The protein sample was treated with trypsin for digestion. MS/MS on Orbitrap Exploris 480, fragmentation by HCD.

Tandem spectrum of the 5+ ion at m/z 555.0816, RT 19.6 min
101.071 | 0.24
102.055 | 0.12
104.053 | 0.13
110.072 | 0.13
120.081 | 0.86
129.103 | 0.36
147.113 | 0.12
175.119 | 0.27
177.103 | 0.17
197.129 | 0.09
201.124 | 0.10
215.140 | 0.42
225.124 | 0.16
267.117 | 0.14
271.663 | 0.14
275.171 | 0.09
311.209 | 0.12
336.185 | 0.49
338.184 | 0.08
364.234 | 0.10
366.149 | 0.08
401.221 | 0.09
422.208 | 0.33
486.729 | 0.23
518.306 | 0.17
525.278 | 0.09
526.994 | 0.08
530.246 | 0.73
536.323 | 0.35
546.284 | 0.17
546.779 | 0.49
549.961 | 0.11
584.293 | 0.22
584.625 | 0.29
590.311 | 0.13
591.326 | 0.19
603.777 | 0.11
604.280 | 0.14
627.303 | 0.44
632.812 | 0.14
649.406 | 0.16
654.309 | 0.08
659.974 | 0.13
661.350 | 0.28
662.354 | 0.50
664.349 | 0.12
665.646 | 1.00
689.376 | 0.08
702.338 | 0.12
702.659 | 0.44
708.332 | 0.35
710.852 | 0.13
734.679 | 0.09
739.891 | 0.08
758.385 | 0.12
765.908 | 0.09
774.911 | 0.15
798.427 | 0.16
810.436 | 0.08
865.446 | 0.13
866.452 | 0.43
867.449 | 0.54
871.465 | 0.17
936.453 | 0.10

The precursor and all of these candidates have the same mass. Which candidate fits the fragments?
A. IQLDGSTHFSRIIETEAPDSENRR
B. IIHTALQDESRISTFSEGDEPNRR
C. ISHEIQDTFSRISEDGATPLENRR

Candidate B, IIHTALQDESRISTFSEGDEPNRR. Tally of matched b and y ions: 2 for A, 16 for B and 3 for C.

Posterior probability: 99%
Annotation: {"y17 3+": 665.646, "F immonium": 120.081, "y9 2+": 530.246, "y5 2+": 336.185, "y16 3+": 627.303, "b5": 536.323, "y18 3+": 708.332, "y7 2+": 422.208, "y15 3+ iso1": 584.625, "y1": 175.119, "Q immonium": 101.071, "y8 2+": 486.729, "y15 3+": 584.293, "b5-H2O": 518.306, "b6": 649.406, "b14-NH3 2+": 774.911, "y10 2+ iso1": 604.280, "y4 2+": 271.663, "H immonium": 110.072, "E immonium": 102.055, "y10 2+": 603.777, "b3": 364.234, "int IS": 201.124, "y11 2+": 654.309, "b12 2+": 689.376}